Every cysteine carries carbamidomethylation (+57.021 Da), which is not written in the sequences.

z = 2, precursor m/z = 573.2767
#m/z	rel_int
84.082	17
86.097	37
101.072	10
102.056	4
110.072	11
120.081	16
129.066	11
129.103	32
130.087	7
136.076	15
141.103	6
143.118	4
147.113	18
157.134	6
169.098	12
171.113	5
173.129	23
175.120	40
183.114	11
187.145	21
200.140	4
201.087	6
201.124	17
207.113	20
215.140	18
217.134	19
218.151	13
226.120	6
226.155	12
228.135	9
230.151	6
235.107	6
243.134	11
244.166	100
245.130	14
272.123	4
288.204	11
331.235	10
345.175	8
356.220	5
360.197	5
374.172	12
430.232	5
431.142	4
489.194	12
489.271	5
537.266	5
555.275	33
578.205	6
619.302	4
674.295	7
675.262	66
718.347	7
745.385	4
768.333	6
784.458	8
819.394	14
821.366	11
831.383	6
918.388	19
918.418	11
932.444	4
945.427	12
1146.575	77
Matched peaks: y1 +K 147.113, y2 +P 244.166, y4 +AD 430.232, y6 +ED 674.295, y7 +F 821.366, y8 +P 918.418, b2 +GA 129.066, b3 +V 228.135, y1-H2O 129.103, y1-NH3 130.087, y2-H2O 226.155, a2 101.072, a3 200.140, int PFE 374.172, int EDAD 431.142, int PFEDAD 675.262, imm. K-NH3 84.082, imm. E 102.056, imm. F 120.081
Possible identities:
#1 GAVPFEDADPK (confidence 0.99)
Modified residues: none | Elemental formula: C51H76N12O18 | Monoisotopic mass: 1144.5401 Da | Precursor error: -1.1 ppm | Share of listed intensity explained: 38% | From protein: Secreted protein (SRIMR7_30095, A0ABY3Z7W2) | Protein's organism: Streptomyces rimosus | Order taken from the database: G1-A2, E6-D7, A8-D9

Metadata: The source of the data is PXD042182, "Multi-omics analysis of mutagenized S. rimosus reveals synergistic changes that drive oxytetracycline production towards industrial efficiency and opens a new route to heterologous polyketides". The sample is from Streptomyces rimosus subsp. rimosus. Sample details: material: cells. Proteins were cut into peptides with trypsin. Which instrument? Q Exactive HF. Peaks come from MaxQuant's processed lists, in which most multiply charged fragments are given as 1+.